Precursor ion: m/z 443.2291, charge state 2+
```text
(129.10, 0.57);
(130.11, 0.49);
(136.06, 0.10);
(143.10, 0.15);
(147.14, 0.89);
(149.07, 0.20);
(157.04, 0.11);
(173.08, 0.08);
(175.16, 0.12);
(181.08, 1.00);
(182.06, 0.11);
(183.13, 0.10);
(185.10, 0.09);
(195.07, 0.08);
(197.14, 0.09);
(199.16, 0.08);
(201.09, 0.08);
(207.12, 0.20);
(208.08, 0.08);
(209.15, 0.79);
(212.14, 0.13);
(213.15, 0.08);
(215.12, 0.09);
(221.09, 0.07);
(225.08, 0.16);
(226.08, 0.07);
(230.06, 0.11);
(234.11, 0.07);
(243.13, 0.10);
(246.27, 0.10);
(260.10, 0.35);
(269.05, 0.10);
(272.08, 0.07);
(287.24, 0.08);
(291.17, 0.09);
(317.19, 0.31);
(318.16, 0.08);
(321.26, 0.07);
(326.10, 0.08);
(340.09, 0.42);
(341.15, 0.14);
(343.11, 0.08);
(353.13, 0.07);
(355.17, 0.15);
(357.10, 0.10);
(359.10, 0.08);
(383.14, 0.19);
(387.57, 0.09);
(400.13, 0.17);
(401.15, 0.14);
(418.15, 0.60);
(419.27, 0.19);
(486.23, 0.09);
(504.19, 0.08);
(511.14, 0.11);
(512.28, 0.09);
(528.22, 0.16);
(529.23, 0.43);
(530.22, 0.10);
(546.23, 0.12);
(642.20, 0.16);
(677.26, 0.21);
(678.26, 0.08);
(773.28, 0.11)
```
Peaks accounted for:
m/z 147.14: y1 +K
m/z 260.10: y2 +I
m/z 317.19: y3 +G
m/z 418.15: y4 +T
m/z 546.23: y5 +Q
m/z 677.26: y6 +M
m/z 209.15: b2 +[-18.0106]-EP
m/z 340.09: b3 +M
m/z 129.10: y1-H2O
m/z 243.13: y2-NH3
m/z 181.08: a2
m/z 419.27: y4 iso1
m/z 678.26: y6 iso1
Match: [-18.0106]-EPMQTGIK
How sure: secure
Modified residues: dehydration on the N-terminus; Precursor error: +1.2 ppm; Matched intensity: 48%; Bond coverage: 6 of 7; Protein match: ATP synthase F(1) complex subunit alpha, mitochondrial (Atp5f1a, Q03265); Protein positions: 187-194

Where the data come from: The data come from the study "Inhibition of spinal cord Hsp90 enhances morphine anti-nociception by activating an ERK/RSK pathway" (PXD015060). Source organism: Mus musculus. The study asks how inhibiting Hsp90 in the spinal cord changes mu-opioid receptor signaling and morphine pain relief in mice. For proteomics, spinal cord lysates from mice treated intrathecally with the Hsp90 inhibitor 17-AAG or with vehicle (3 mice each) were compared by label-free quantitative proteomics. Sample conditions: material: spinal cord lysate; extract: SDS-PAGE gel slice, in-gel trypsin digest. The spectra were recorded on Orbitrap Fusion Lumos. Fragment m/z values are accurate only to about 0.5.